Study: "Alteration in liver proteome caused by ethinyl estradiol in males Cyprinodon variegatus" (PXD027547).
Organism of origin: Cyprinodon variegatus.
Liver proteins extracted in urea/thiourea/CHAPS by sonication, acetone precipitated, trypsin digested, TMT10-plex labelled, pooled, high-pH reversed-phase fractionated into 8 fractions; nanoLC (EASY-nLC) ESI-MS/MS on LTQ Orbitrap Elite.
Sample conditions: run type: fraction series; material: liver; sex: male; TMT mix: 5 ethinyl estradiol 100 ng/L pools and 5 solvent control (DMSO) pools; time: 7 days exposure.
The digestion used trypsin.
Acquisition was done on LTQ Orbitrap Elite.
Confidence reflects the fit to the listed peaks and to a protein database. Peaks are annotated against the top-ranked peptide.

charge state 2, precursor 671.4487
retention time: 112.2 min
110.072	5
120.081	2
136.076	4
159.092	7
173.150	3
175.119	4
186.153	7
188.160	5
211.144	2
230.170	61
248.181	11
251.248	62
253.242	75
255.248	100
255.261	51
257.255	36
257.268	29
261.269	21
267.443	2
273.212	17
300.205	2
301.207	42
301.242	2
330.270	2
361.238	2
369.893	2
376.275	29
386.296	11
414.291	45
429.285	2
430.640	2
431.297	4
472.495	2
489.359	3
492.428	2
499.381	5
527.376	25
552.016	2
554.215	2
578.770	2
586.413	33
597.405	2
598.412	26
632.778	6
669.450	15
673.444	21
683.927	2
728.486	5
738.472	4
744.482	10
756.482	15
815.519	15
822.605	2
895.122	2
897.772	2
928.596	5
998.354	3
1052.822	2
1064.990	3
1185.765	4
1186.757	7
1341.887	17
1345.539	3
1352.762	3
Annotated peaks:
230.170  cleaved tag
414.291  b2
301.207  b1
586.413  y3
376.275  y1
598.412  b4
527.376  b3
673.444  y4
273.212  a1
1341.887  precursor
815.519  y6
756.482  b6
669.450  b5
386.296  a2
744.482  y5
499.381  a3
928.596  y7
728.486  a6
738.472  b6-H2O
489.359  y2
Top candidate: [+229.1629]-ALIAASPLK[+229.1629] (firm)
Modifications: a TMT 6/10/11-plex tag on the N-terminus and a TMT 6/10/11-plex tag on K9; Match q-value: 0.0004; Organism: Cyprinodon variegatus; Measured neutral mass: 1340.883 Da; Residues the ladder does not order: none